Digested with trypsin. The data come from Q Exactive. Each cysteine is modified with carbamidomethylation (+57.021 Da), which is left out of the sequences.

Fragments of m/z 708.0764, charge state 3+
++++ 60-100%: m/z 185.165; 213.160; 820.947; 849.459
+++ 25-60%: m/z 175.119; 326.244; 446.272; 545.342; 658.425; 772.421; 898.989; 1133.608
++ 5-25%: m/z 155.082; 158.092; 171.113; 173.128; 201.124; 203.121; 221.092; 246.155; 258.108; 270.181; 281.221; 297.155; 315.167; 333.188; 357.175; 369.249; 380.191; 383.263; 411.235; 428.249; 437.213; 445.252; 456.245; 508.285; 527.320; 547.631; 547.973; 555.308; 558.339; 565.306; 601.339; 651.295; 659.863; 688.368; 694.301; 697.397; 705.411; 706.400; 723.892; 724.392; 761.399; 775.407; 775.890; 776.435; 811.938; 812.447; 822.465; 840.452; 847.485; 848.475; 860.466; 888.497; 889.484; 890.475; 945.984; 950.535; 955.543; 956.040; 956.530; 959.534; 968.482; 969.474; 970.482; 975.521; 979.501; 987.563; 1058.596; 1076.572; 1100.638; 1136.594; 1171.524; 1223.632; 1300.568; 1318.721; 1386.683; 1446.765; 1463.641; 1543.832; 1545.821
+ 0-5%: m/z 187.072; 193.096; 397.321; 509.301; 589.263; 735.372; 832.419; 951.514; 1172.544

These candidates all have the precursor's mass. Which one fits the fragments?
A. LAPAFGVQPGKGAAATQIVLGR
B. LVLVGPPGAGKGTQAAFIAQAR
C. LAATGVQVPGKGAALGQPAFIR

B
Matched b and y ions: 2 for A, 22 for B and 2 for C.

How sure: 0.99
Matched peaks:
y1 175.119
y2 246.155
y4 445.252
y5 558.339
y6 705.411
y7 776.435
y8 847.485
y9 975.521
y10 1076.572
y11 1133.608
y13 1318.721
y13++ 659.863
y15 1446.765
y15++ 723.892
y16 1543.832
y16++ 772.421
y17++ 820.947
y18++ 849.459
y19++ 898.989
y20++ 955.543
b2 213.160
b3 326.244
y1-NH3 158.092
y6-NH3 688.368
y17-H2O++ 811.938
y17-NH3++ 812.447
y18-H2O++ 840.452
y19-NH3++ 890.475
b7-H2O 658.425
a2 185.165
int. GP 155.082
int. LVG 270.181
int. VLVG 369.249
int. PPGAG 380.191
int. PGAGK 411.235
int. PPGAGK 508.285
y15++ 13C 724.392
y20++ 13C 956.040
Apparently also in the isolation window: YGGTEVKYSGEEYLVLSAR, 3+, precursor 707.69. Ions: b2 221.092, y3 333.188, y4 446.272, y5 545.342, b7 735.372, y8 950.535, y10 1136.594, b11 1171.524, y11 1223.632, b12 1300.568, y12 1386.683, b13 1463.641